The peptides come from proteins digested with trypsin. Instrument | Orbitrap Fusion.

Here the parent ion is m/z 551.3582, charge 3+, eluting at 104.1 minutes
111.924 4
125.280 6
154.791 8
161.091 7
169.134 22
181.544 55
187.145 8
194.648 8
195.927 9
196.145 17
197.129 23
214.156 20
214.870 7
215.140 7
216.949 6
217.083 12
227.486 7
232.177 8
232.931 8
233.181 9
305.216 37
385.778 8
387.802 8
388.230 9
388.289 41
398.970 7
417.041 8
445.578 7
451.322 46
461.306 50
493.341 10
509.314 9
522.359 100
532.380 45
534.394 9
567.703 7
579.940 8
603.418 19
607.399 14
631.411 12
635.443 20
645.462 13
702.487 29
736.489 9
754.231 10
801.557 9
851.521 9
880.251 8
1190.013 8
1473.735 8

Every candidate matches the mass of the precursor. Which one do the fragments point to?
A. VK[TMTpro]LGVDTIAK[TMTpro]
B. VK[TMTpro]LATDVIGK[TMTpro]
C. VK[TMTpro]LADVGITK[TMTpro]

A.

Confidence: firm, 99%
Labelled peaks: 305.216 [cleaved tag], 451.322 [y1], 509.314 [b7++], 522.359 [y2], 532.380 [b2], 603.418 [int(K[TMTpro]LG)], 635.443 [y3], 645.462 [b3], 702.487 [b4], 736.489 [y4], 801.557 [b5], 851.521 [y5]